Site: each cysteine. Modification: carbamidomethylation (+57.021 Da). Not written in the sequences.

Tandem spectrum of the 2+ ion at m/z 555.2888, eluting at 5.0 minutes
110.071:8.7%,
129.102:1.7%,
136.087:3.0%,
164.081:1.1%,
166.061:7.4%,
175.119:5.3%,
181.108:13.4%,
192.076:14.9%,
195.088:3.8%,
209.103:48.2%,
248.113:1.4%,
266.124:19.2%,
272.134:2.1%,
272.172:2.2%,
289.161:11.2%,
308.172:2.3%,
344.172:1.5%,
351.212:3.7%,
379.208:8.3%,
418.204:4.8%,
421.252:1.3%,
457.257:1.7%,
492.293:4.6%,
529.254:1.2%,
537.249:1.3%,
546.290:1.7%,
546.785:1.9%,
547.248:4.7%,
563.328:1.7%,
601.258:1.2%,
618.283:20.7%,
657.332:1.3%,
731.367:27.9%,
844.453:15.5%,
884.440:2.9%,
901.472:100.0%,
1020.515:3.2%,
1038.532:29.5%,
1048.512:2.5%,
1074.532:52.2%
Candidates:
#1 AHGLLAEENR (confidence 0.99)
Modified residues: none
Molecular formula: C46H76N16O16
Calculated mass: 1108.5625 Da
Precursor mass error: +0.5 ppm
Bonds covered: 9 of 9
Order not shown by the fragments: none
Explained peaks: 110.071 imm H; 175.119 y1; 181.108 a2; 195.088 internal HG; 209.103 b2; 248.113 b3-H2O; 266.124 b3; 272.134 y2-NH3; 289.161 y2; 308.172 internal HGL; 351.212 a4; 379.208 b4; 418.204 y3; 421.252 internal HGLL; 492.293 b5; 547.248 y4; 563.328 b6; 601.258 y5-NH3; 618.283 y5; 731.367 y6; 844.453 y7; 884.440 y8-NH3; 901.472 y8; 1020.515 y9-H2O; 1038.532 y9

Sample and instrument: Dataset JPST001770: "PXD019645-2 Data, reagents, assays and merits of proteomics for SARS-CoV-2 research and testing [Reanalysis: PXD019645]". The proteins were cleaved with trypsin. The data come from Orbitrap Fusion Lumos.